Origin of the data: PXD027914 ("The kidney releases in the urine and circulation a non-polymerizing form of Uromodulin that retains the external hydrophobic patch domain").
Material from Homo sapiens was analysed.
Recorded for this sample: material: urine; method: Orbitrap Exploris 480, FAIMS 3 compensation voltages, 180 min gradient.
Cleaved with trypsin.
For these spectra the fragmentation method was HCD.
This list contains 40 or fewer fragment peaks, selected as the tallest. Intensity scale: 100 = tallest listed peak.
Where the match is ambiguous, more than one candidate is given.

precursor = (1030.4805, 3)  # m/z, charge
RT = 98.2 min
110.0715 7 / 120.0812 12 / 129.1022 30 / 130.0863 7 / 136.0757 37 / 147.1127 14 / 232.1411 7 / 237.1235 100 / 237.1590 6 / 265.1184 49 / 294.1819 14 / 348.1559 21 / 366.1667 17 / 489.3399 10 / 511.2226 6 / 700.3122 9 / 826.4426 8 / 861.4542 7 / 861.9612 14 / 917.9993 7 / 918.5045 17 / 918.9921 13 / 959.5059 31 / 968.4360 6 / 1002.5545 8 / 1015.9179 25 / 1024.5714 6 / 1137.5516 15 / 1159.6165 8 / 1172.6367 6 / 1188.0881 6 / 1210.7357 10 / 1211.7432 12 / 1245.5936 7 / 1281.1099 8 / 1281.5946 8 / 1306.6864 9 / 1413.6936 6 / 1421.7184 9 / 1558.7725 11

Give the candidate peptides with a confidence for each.
1. TYTYADTPDDFQLHN[Deamidated]FSLPEEDTKLK 98%

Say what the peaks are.
a2 237.1235
b2 265.1184
imm(Y) 136.0757
y8 959.5059
y1-H2O 129.1022
b3-H2O 348.1559
b3 366.1667
y19(2+) 1137.5516
y1 147.1127
imm(F) 120.0812
y13 1558.7725
y4 489.3399
y12 1421.7184
PEEDTK internal 700.3122
y11 1306.6864
y10 1159.6165
y22(2+) 1281.1099
imm(H) 110.0715
y1-NH3 130.0863
y21(2+) 1245.5936
y20(2+) 1188.0881
b4-H2O 511.2226

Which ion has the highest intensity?
m/z 237.1235 represents a2, namely the first 2 residues (TY), charge 1+, minus CO.

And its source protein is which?
Lysosomal acid glucosylceramidase (GBA1, P04062), residues 171 to 196.

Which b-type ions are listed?
b2 and b3.